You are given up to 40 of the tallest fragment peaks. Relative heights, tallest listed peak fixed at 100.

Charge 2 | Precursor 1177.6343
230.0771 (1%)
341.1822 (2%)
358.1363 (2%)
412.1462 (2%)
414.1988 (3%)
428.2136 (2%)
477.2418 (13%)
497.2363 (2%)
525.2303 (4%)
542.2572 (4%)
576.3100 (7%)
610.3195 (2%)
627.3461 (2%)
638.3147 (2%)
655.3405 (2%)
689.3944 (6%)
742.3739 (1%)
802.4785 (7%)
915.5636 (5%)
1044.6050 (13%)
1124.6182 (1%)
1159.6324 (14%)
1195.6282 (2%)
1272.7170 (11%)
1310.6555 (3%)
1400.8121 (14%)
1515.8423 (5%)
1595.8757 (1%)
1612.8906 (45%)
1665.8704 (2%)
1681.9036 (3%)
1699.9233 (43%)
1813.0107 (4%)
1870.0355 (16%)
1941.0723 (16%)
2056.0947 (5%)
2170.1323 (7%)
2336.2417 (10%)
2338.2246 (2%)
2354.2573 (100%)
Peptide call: ALNDAGISPDKIDEILLVGGSTR (near certain, 99%)
Modifications: none
Theoretical neutral mass: 2353.2489 Da
Precursor error: +2.2 ppm
Intensity explained: 95%
Neutral mass: 2353.254 Da
Order not shown by the fragments: A1-L2, G19-R23
Labelled peaks: {"y5": 477.2418, "y6": 576.3100, "y7": 689.3944, "y8": 802.4785, "y9": 915.5636, "y10": 1044.6050, "y11": 1159.6324, "y12": 1272.7170, "y13": 1400.8121, "y14": 1515.8423, "y15": 1612.8906, "y16": 1699.9233, "y17": 1813.0107, "y18": 1870.0355, "y19": 1941.0723, "y20": 2056.0947, "y21": 2170.1323, "b4": 414.1988, "b6": 542.2572, "b7": 655.3405, "b8": 742.3739, "b12": 1195.6282, "b13": 1310.6555, "b16": 1665.8704, "y15-NH3": 1595.8757, "y16-H2O": 1681.9036, "b6-NH3": 525.2303, "b7-NH3": 638.3147, "a7": 627.3461, "precursor": 2354.2573, "ND internal": 230.0771, "PDK internal": 341.1822, "NDAG internal": 358.1363, "SPDK internal": 428.2136}

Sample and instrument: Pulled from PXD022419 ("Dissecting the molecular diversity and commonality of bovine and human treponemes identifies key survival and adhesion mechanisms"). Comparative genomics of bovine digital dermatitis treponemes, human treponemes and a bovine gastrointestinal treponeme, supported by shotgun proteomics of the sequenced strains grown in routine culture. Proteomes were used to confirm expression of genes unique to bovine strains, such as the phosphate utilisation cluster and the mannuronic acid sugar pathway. Conditions of this sample: organism: Treponema phagedenis; material: cell pellet. Cleavage enzyme: trypsin. The experiment used Q Exactive as its mass spectrometer.